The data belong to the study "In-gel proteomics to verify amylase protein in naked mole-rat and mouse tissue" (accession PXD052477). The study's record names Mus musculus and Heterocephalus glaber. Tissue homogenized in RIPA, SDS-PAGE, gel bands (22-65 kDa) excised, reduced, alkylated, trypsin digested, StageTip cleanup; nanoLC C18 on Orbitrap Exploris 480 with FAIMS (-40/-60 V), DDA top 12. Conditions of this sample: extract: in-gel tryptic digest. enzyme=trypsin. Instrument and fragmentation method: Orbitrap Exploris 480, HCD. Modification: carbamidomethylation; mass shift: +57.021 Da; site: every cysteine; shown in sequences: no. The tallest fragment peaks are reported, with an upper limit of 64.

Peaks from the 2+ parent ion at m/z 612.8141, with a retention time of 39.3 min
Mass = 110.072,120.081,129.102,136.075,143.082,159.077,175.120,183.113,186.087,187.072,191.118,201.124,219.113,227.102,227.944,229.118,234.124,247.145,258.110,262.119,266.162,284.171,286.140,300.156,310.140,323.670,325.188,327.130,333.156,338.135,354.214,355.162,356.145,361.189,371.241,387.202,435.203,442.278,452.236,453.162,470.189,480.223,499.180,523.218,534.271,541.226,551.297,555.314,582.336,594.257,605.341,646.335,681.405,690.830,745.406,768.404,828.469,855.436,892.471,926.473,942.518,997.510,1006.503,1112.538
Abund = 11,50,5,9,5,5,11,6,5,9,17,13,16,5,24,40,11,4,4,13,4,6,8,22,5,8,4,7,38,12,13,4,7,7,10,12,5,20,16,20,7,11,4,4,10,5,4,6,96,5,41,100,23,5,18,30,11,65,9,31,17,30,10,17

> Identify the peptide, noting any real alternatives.
* FANFVPM[Oxidation]GVAR | 99%

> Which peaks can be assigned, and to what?
646.335 y6, 582.336 y6-64, 120.081 immonium F, 333.156 b3, 681.405 y7-64, 745.406 y7, 191.118 a2, 942.518 y9-64, 219.113 b2, 828.469 y8-64, 480.223 b4, 175.120 y1, 1006.503 y9, 892.471 y8, 323.670 y6(2+), 361.189 int. NFV

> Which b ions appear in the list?
b2, b3 and b4.